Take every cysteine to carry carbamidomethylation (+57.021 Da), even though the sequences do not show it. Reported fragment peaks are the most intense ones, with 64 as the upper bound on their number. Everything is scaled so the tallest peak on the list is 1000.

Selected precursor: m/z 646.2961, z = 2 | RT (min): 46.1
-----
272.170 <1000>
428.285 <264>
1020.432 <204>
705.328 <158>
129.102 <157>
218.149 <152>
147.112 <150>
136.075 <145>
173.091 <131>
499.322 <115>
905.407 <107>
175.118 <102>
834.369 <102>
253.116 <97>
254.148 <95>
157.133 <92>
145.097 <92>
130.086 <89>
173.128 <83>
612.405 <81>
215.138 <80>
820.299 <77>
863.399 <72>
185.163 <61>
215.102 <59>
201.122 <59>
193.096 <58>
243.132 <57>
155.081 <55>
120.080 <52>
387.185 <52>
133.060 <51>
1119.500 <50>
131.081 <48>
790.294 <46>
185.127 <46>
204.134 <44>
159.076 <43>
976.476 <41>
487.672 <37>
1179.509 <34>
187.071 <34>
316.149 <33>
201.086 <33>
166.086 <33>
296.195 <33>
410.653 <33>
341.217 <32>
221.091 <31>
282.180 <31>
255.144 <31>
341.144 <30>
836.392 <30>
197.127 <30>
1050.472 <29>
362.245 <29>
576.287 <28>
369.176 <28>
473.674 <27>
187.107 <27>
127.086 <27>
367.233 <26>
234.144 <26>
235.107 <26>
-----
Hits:
1. ATVDAEGNFDPR | 0.99
Monoisotopic mass: 1290.5840 Da
Error: -4.9 ppm
Intensity explained: 44%
Backbone bonds with an ion: 6 of 11
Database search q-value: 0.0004
Organism: Mus musculus
Annotated peaks:
-----
272.170 <1000> "y2"
428.285 <264> "?"
1020.432 <204> "?"
705.328 <158> "y6"
129.102 <157> "?"
218.149 <152> "?"
147.112 <150> "?"
136.075 <145> "?"
173.091 <131> "b2"
499.322 <115> "?"
905.407 <107> "?"
175.118 <102> "y1"
834.369 <102> "y7"
253.116 <97> "?"
254.148 <95> "b3-H2O"
157.133 <92> "?"
145.097 <92> "a2"
130.086 <89> "?"
173.128 <83> "internal TV-CO"
612.405 <81> "?"
215.138 <80> "?"
820.299 <77> "?"
863.399 <72> "?"
185.163 <61> "?"
215.102 <59> "internal VD"
201.122 <59> "internal TV"
193.096 <58> "?"
243.132 <57> "?"
155.081 <55> "b2-H2O"
120.080 <52> "F immonium"
387.185 <52> "b4"
133.060 <51> "?"
1119.500 <50> "y10"
131.081 <48> "?"
790.294 <46> "?"
185.127 <46> "?"
204.134 <44> "?"
159.076 <43> "internal DA-CO"
976.476 <41> "?"
487.672 <37> "?"
1179.509 <34> "?"
187.071 <34> "internal DA"
316.149 <33> "internal TVD"
201.086 <33> "internal AE"
166.086 <33> "?"
296.195 <33> "?"
410.653 <33> "?"
341.217 <32> "?"
221.091 <31> "?"
282.180 <31> "?"
255.144 <31> "y2-NH3"
341.144 <30> "?"
836.392 <30> "?"
197.127 <30> "?"
1050.472 <29> "?"
362.245 <29> "?"
576.287 <28> "?"
369.176 <28> "b4-H2O"
473.674 <27> "?"
187.107 <27> "internal VD-CO"
127.086 <27> "?"
367.233 <26> "?"
234.144 <26> "?"
235.107 <26> "?"
-----

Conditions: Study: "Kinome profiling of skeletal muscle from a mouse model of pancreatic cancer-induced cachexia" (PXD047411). Organism: Mus musculus. Recorded for this sample: strain: C57BL/6J; material: quadriceps muscle; extract: multiplexed kinase inhibitor bead enrichment. Proteins were proteolysed with trypsin. The peptide ions were fragmented by HCD; the mass spectrometer was Q Exactive HF.